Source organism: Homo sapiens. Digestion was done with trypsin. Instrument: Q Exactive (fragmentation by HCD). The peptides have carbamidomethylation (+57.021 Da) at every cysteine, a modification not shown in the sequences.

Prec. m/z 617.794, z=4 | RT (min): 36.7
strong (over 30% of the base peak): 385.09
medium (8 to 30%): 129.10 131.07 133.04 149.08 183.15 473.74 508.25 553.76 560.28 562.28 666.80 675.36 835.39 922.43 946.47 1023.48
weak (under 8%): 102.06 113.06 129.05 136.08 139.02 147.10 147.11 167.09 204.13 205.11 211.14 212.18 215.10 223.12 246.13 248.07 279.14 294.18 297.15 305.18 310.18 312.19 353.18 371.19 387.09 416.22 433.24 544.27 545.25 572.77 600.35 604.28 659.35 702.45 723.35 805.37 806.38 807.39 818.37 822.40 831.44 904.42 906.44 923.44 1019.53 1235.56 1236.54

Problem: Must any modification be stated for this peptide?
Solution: The answer is yes: deamidation on N6.

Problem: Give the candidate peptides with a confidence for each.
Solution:
- KGFRGN[Deamidated]GIDCEPITSCLEQTGK (0.85)

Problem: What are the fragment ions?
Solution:
y1 +K 147.11
y2 +G 204.13
y3 +T 305.18
y4 +Q 433.24
y5 +E 562.28
y6 +L 675.36
y7 +C 835.39
y8 +S 922.43
y9 +T 1023.48
y16(2+) 904.42
b8 831.44
b9 +D 946.47
b9(2+) 473.74
b10(2+) +C 553.76
b11 +E 1235.56
b12(2+) +P 666.80
b13(2+) +I 723.35
b15(3+) +TS 545.25
y1-18 129.10
y4-17 416.22
y5-18 544.27
y7-17 818.37
y10-17(2+) 560.28
int(PIT-18) 294.18
int(PIT) 312.19
int(LEQ-18) 353.18
int(LEQ) 371.19
imm(E) 102.06
imm(C(cam)) 133.04